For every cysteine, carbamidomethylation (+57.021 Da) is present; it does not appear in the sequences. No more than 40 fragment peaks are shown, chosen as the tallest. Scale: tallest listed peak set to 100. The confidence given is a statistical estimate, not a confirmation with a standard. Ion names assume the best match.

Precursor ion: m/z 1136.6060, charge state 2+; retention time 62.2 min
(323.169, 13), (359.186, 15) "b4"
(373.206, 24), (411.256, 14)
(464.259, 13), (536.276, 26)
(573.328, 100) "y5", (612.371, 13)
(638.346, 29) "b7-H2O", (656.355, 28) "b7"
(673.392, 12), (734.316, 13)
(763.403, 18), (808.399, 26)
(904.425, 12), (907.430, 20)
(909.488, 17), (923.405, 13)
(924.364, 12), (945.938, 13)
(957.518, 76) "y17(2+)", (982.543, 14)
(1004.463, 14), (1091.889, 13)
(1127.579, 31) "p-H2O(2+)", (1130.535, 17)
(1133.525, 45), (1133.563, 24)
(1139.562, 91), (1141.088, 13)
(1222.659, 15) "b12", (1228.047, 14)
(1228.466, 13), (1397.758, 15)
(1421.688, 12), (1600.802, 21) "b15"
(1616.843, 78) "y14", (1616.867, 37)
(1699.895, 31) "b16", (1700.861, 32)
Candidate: LSSAPSLPEVQLSQYVPSLEK
Match confidence: fairly high
Also possible: -
Calculated mass: 2271.1998 Da; Stretches of unproven order: L1-A4, P5-L7, P8-L12, S13-Y15, P17-K21

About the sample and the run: Sampled organism(s): Arabidopsis thaliana. Experimental condition: extract: IgG bead affinity purification, in-gel tryptic digest. The protease used was trypsin. Acquisition instrument: maXis.